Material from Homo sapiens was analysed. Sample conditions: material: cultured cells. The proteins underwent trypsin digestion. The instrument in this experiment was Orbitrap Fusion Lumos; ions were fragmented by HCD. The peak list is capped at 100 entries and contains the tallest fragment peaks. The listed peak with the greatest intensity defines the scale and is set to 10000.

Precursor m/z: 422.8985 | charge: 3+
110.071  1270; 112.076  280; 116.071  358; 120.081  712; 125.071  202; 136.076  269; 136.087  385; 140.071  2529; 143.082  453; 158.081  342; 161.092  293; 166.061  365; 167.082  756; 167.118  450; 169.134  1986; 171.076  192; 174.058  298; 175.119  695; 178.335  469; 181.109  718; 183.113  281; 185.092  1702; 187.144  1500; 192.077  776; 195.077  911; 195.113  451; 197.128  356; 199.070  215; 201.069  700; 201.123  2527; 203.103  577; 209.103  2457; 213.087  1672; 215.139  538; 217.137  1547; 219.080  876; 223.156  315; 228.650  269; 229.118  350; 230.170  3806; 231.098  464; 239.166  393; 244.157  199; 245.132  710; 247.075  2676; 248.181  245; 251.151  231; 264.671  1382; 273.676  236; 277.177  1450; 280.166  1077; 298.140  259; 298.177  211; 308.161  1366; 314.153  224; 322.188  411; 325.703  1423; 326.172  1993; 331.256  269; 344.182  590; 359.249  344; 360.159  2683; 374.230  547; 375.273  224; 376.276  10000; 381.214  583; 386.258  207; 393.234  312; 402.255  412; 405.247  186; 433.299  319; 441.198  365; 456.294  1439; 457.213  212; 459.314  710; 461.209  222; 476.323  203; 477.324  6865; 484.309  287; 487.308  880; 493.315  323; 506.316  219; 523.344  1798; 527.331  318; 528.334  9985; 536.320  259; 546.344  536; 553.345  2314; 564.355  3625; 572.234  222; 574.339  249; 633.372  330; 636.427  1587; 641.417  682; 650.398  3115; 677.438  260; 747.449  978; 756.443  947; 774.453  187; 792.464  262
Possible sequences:
- ETLMDLSTK(+229.16) (prob. 99%)
PTMs: a TMT 6/10/11-plex tag on K9 | Theoretical neutral mass: 1265.6740 Da | Cleavages seen: 7 of 8 | Protein match: Carbamoyl-phosphate synthase [ammonia], mitochondrial (CPS1, P31327) | Observed mass: 1265.674 Da
Interpreted peaks: a2 (203.103), b2-H2O (213.087), cleaved tag (230.170), b2 (231.098), y2++ (239.166), y3-H2O++ (273.676), b3-H2O (326.172), b3 (344.182), y1-NH3 (359.249), LMD internal (360.159), y1 (376.276), b4-H2O (457.213), y2-H2O (459.314), TLMD internal (461.209), y2 (477.324), y3-H2O (546.344), y3 (564.355), b5-H2O (572.234), y4 (677.438), y5-H2O (774.453), y5 (792.464)